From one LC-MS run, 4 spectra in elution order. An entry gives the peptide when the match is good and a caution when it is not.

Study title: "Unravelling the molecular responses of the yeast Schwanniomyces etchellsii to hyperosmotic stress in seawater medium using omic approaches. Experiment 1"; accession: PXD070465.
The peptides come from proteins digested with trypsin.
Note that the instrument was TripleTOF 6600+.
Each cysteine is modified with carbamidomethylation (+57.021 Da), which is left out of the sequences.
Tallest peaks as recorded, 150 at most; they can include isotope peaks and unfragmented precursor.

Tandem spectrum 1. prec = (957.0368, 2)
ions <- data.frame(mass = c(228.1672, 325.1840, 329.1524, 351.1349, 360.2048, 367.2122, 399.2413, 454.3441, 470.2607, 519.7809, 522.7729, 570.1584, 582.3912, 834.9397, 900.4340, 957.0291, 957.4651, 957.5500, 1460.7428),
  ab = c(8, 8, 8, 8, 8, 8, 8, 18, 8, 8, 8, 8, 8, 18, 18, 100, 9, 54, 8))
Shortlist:
1) VKLLIQNQDEMIKQGR | uncertain, 60%
Explained peaks: b2 = 228.1672; y3 = 360.2048; b4 = 454.3441; y14-NH3^2 = 834.9397; p^2 = 957.0291

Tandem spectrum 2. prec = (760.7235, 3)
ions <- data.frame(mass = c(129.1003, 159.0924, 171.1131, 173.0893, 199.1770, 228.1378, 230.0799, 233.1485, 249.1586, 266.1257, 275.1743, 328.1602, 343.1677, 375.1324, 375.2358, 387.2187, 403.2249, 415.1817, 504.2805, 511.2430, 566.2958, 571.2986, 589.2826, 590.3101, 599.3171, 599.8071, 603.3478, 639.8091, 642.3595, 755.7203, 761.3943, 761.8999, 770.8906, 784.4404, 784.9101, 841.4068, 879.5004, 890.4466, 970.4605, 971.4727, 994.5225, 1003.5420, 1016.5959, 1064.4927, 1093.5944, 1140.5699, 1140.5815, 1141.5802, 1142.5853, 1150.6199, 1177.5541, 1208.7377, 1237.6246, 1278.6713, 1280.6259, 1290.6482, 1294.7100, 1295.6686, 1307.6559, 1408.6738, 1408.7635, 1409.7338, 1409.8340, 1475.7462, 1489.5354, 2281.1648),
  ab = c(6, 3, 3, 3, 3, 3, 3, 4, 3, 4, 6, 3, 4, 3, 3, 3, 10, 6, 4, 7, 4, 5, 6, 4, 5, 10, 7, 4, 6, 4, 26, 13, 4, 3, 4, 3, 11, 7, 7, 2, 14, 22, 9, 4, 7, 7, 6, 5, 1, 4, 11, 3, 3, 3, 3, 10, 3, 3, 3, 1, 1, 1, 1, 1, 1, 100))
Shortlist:
1) WRYPSLSLHGIEGAFYGAGAK | probable, 90%
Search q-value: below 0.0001
Order taken from the database: W1-S7, G13-F15, G17-A18, G19-K21
Explained peaks: imm W = 159.0924; y3 = 275.1743; y5 = 403.2249; y6 = 566.2958; b10-H2O^2 = 590.3101; b10^2 = 599.3171; y9 = 841.4068; b7 = 890.4466; y10 = 970.4605; b8 = 1003.5420; y12 = 1140.5699; b9 = 1140.5815; b9 iso1 = 1141.5802; b9 iso2 = 1142.5853

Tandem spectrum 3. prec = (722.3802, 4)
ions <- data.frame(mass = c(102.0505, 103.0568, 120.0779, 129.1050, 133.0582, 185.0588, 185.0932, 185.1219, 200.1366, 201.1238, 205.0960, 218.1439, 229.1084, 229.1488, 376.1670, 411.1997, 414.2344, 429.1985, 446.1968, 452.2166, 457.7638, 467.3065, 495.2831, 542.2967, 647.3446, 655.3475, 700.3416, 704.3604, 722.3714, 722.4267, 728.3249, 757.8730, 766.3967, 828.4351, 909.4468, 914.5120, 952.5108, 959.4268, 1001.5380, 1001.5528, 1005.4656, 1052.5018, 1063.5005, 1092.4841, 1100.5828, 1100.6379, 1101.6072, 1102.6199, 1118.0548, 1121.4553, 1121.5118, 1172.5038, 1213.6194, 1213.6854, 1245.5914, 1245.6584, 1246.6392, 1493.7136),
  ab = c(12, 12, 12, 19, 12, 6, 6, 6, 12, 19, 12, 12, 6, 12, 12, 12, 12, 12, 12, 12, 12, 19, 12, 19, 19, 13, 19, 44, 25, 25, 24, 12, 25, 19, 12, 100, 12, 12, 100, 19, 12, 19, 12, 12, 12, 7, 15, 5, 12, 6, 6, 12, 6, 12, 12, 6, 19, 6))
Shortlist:
1) ENADAGKLVEAFGAGTAAIVSPIGNISWK | uncertain, 60%
Explained peaks: imm F = 120.0779; y8^2 = 457.7638; y10-NH3^2 = 542.2967; y5 = 647.3446; y6 = 704.3604; p^4 = 722.3714; b16-NH3^2 = 757.8730; y8 = 914.5120; y9 = 1001.5380; y10 = 1100.5828; y11 = 1213.6854; b12 = 1245.5914

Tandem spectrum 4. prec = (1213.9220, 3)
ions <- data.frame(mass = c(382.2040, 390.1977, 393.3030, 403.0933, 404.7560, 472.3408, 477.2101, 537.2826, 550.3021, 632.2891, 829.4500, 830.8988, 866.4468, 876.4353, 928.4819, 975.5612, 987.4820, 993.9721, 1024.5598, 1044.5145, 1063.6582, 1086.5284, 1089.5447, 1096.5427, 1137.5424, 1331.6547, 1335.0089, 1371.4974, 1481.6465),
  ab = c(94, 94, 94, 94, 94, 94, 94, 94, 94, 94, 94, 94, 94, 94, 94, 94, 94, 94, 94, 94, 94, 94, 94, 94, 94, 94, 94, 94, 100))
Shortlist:
1) AAANGPLKGIMGYTEDAVVSTDFLGSSYSSIFDQK | uncertain, 60%
Explained peaks: b9-NH3^2 = 382.2040; y3 = 390.1977; b17^2 = 830.8988; y8 = 987.4820; b11 = 1024.5598; y12 = 1331.6547